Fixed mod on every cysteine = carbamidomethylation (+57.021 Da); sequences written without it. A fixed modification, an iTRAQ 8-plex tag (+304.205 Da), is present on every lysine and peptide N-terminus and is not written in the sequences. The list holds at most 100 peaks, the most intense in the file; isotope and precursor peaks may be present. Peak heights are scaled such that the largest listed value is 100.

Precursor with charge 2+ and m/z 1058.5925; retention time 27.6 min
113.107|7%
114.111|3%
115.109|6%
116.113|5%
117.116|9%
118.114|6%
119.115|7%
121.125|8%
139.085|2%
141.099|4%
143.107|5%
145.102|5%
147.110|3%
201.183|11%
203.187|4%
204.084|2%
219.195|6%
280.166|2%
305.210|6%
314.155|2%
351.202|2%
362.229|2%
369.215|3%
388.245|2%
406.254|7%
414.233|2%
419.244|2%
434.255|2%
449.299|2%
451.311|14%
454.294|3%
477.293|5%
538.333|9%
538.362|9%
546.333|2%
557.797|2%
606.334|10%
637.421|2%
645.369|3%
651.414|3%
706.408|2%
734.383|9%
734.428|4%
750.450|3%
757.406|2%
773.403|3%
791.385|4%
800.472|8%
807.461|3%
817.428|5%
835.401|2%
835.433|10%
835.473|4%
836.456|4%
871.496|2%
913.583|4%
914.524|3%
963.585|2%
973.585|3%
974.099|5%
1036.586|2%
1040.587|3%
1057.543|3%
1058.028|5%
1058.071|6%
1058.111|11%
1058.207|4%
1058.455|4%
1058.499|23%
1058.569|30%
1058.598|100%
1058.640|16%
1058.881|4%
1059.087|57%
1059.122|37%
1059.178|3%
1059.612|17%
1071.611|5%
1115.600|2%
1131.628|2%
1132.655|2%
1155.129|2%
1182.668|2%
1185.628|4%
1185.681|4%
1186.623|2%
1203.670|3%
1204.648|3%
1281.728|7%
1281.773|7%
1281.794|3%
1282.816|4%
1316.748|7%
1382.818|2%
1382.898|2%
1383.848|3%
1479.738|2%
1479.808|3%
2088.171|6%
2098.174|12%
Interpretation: TAEQTPLSALYVSK - 0.99
PTMs: only the fixed ones | Precursor mass error: -15.7 ppm | Matched intensity: 24% | Bond coverage: 9 of 13 | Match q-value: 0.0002 | From protein: aldehyde dehydrogenase (NAD(+)) (Ahy_A05g022516, A0A445D0R5) | Protein positions: 226-239
Matched peaks:
* 113.107 = tag reporter
* 114.111 = tag reporter
* 115.109 = tag reporter
* 116.113 = tag reporter
* 117.116 = tag reporter
* 118.114 = tag reporter
* 119.115 = tag reporter
* 305.210 = tag ion
* 369.215 = internal PLSA
* 406.254 = b1
* 449.299 = a2
* 451.311 = y1
* 477.293 = b2
* 606.334 = b3
* 637.421 = y3
* 706.408 = a4
* 734.383 = b4
* 800.472 = y4
* 817.428 = b5-18
* 835.433 = b5
* 913.583 = y5
* 1115.600 = b8-17
* 1185.628 = b9-18
* 1186.623 = b9-18 M+1
* 1203.670 = b9
* 1281.773 = y9
* 1316.748 = b10
* 1382.818 = y10
* 1479.808 = b11

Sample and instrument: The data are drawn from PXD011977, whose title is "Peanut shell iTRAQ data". Biological source: Arachis hypogaea. Sample conditions: run type: fraction series; material: shell; extract: high-pH reversed-phase peptide fraction; itraq channels: mixed treatment conditions. The proteins were cleaved with trypsin. Run on TripleTOF 5600.